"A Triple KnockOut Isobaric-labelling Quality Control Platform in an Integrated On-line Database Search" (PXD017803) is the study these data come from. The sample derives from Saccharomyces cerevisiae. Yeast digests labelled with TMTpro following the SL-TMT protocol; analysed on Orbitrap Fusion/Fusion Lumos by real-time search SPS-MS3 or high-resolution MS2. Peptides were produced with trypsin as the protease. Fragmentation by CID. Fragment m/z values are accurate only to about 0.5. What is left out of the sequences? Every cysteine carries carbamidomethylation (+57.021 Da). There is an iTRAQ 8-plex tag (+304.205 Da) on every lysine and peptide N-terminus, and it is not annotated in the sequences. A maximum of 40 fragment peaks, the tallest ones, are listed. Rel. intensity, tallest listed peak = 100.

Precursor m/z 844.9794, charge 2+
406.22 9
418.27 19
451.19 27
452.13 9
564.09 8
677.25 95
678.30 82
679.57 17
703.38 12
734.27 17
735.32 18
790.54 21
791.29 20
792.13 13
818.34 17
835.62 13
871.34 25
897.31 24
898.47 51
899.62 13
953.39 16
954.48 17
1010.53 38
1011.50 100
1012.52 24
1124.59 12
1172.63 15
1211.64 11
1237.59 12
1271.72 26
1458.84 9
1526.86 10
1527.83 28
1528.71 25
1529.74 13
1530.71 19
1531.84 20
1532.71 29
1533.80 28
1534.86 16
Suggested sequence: LADDVLQLLDNR [0.50]; something else [0.50]
Observed mass: 1687.944 Da
Annotated peaks:
406.22 9 unknown
418.27 19 b(1)
451.19 27 unknown
452.13 9 unknown
564.09 8 unknown
677.25 95 unknown
678.30 82 unknown
679.57 17 unknown
703.38 12 unknown
734.27 17 unknown
735.32 18 unknown
790.54 21 a(5)
791.29 20 unknown
792.13 13 unknown
818.34 17 b(5)
835.62 13 unknown
871.34 25 y(7)
897.31 24 unknown
898.47 51 unknown
899.62 13 unknown
953.39 16 y(8)-NH3
954.48 17 unknown
1010.53 38 unknown
1011.50 100 unknown
1012.52 24 unknown
1124.59 12 unknown
1172.63 15 b(8)
1211.64 11 unknown
1237.59 12 unknown
1271.72 26 y(11)
1458.84 9 unknown
1526.86 10 unknown
1527.83 28 unknown
1528.71 25 unknown
1529.74 13 unknown
1530.71 19 unknown
1531.84 20 unknown
1532.71 29 unknown
1533.80 28 unknown
1534.86 16 unknown